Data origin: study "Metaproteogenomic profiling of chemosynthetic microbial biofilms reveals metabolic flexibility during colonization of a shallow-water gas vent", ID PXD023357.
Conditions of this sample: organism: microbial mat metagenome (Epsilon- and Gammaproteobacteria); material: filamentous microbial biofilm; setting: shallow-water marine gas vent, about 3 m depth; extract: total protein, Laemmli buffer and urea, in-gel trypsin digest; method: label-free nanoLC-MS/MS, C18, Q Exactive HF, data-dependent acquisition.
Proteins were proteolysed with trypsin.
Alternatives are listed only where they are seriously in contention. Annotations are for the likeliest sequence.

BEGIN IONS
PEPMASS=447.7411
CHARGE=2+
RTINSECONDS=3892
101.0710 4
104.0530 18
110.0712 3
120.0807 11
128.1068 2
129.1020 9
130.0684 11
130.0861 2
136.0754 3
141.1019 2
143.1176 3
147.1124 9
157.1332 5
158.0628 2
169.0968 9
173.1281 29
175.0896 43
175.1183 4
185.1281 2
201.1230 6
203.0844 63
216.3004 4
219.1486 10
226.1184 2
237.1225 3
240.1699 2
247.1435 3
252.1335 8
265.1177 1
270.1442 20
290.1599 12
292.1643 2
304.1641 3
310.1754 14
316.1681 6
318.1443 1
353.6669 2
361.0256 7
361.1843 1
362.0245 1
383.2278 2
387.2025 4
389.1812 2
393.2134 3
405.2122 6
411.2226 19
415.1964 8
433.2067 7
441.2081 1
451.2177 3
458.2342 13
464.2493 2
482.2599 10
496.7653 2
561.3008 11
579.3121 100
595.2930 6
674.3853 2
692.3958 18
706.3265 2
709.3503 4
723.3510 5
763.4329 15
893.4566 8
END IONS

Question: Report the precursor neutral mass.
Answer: (m/z − 1.00728) × 2 = 893.468 Da.

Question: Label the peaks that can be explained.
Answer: y1 = 147.1124; y2 = 310.1754; y3 = 411.2226; y4 = 482.2599; y5 = 579.3121; y5 2+ = 290.1599; y6 = 692.3958; y7 = 763.4329; b2 = 203.0844; b3 = 316.1681; y1-H2O = 129.1020; y1-NH3 = 130.0861; y2-H2O = 292.1643; y3-H2O = 393.2134; y4-H2O = 464.2493; y5-H2O = 561.3008; y6-H2O = 674.3853; a2 = 175.0896; int(PA-CO) = 141.1019; int(AI-CO) = 157.1332; int(PA) = 169.0968; int(AI) = 185.1281; int(TY-CO) = 237.1225; int(PAT-H2O) = 252.1335; int(TY) = 265.1177; int(PAT) = 270.1442; int(IPAT) = 383.2278; int(PATY) = 433.2067; immonium M = 104.0530; immonium Y = 136.0754

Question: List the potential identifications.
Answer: MAIPATYK
Confidence: 99%

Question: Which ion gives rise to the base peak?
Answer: Peak at m/z 579.3121, assigned y5: the last 5 residues (PATYK), charge 1+.